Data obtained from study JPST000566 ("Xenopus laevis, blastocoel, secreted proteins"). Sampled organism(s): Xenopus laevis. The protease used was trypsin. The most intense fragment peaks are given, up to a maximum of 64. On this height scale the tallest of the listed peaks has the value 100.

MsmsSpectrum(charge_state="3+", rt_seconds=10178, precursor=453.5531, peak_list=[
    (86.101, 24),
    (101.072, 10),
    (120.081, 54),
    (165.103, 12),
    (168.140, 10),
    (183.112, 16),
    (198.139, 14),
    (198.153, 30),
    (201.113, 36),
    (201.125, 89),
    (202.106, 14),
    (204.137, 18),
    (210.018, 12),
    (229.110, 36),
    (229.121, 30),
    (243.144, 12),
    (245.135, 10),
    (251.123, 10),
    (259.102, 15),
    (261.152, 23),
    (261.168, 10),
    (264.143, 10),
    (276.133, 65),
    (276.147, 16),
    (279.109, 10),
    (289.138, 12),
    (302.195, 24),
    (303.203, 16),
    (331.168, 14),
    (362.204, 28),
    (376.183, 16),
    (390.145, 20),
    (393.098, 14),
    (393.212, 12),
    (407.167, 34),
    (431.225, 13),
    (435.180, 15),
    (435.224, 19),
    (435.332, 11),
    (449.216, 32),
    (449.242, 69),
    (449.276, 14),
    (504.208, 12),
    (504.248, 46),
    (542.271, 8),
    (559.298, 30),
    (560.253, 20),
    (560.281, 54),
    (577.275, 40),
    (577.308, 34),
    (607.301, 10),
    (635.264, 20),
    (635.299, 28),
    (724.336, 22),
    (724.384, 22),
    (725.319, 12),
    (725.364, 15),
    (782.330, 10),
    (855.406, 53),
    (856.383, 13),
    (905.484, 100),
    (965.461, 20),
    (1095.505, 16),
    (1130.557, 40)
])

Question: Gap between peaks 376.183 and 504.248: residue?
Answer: The separation is 128.065, consistent with glutamine (Q) at residue mass 128.059.

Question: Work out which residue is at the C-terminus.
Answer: K (lysine).

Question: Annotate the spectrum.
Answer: y2 +GK at 204.14; y3 +G at 261.15; y4 +T at 362.20; y5 +S at 449.24; y6 +Q at 577.31; y7 +F at 724.38; y8 +M at 855.41; y10 +FQ at 1130.56; b2 +DI at 229.12; b3 +F at 376.18; b4 +Q at 504.25; b5 +M at 635.30; b6 +F at 782.33; y3-18 at 243.14; y5-18 at 431.23; y6-18 at 559.30; y6-17 at 560.28; y9-18 at 965.46; a2 at 201.13; a5 at 607.30; int IF at 261.17; imm. Q at 101.07; imm. F at 120.08

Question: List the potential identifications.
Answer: DIFQMFQSTGGK
Confidence in the match: very high

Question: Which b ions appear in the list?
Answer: b2, b3, b4, b5 and b6.